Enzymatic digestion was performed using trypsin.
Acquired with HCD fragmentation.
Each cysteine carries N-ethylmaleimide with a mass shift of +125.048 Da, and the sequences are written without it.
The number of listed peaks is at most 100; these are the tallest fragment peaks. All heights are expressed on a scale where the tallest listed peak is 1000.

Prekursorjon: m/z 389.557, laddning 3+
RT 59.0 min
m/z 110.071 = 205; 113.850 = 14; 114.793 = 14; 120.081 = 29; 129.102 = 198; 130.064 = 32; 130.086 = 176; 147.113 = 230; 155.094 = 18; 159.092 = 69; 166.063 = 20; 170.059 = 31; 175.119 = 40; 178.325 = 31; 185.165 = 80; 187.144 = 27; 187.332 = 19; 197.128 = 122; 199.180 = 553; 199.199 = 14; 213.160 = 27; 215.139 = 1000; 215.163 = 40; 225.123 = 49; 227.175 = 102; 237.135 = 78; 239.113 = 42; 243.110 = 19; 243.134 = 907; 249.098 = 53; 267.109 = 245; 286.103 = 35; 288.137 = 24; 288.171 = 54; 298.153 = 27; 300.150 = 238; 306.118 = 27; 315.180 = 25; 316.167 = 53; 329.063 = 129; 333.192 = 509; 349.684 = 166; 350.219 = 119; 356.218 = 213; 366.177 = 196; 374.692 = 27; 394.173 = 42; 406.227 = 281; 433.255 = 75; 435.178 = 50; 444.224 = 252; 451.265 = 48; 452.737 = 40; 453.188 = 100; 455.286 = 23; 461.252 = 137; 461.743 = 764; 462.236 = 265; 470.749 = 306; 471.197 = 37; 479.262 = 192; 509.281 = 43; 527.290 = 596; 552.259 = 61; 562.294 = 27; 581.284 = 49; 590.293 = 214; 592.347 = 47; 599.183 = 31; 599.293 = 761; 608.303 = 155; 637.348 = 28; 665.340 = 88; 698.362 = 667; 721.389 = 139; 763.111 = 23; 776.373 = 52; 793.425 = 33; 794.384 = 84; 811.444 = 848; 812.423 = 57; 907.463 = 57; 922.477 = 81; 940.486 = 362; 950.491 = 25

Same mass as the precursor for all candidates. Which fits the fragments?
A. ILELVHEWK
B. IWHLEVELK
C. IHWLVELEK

A, ILELVHEWK.

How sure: 99%
Matched peaks: [(147.113, "y1"), (333.192, "y2"), (462.236, "y3"), (599.293, "y4"), (300.150, "y4(2+)"), (698.362, "y5"), (349.684, "y5(2+)"), (811.444, "y6"), (406.227, "y6(2+)"), (940.486, "y7"), (470.749, "y7(2+)"), (527.290, "y8(2+)"), (227.175, "b2"), (356.218, "b3"), (129.102, "y1-H2O"), (130.086, "y1-NH3"), (315.180, "y2-H2O"), (316.167, "y2-NH3"), (444.224, "y3-H2O"), (581.284, "y4-H2O"), (922.477, "y7-H2O"), (461.743, "y7-H2O(2+)"), (199.180, "a2"), (185.165, "int. LV-CO"), (213.160, "int. LV"), (215.139, "int. LE-CO"), (225.123, "int. LE-H2O"), (237.135, "int. VH"), (239.113, "int. HE-CO"), (243.134, "int. LE"), (249.098, "int. HE-H2O"), (267.109, "int. HE"), (350.219, "int. LVH"), (366.177, "int. VHE"), (435.178, "int. HEW-H2O"), (453.188, "int. HEW"), (455.286, "int. LELV"), (479.262, "int. ELVH"), (552.259, "int. VHEW"), (110.071, "immonium H"), (159.092, "immonium W")]